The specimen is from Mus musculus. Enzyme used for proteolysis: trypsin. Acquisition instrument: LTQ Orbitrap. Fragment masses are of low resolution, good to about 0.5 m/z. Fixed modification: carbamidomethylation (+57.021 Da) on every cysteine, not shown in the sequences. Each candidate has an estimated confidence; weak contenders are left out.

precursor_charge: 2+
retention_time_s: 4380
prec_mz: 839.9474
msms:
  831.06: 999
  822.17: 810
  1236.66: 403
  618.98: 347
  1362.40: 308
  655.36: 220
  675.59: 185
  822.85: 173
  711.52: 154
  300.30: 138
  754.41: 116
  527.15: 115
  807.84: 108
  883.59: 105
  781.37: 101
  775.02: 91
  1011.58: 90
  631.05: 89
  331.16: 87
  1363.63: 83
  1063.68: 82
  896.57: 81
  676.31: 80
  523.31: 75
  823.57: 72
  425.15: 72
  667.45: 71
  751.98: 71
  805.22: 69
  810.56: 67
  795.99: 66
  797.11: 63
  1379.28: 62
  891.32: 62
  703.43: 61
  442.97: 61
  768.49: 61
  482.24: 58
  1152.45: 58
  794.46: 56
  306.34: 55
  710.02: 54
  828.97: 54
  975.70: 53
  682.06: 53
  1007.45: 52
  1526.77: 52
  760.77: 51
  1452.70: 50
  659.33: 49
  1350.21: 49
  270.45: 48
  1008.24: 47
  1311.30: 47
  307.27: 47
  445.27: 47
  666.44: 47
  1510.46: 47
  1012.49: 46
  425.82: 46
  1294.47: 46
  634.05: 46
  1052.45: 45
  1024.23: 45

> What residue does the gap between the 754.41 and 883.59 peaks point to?
Measured gap 129.18 versus residue mass 129.04: a match to glutamate (E).

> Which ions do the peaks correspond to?
- y2 +FK(+6), 300.30
- y4 +NI, 527.15
- y5 +Q, 655.36
- y6 +V, 754.41
- y7 +E, 883.59
- y8 +Q, 1011.58
- y10 +PQ, 1236.66
- y10++, 618.98
- y11++ +N, 676.31
- b10, 1152.45
- b13 +NIF, 1526.77
- b4-H2O, 425.15
- b5-NH3, 523.31
- b9-NH3, 1007.45
- a7, 768.49
- precursor-H2O++, 831.06
- y8 iso1, 1012.49

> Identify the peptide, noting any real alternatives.
QLSNPQQEVQNIFK(+6)
How sure: near certain

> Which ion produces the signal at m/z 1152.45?
m/z 1152.45 is due to b10, that is, the first 10 residues (QLSNPQQEVQ), charge 1+.

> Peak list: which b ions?
b10 and b13.

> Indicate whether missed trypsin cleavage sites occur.
Missed cleavages: none.

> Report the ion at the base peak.
Assignment for m/z 831.06: precursor-H2O++, i.e. the whole peptide after loss of water.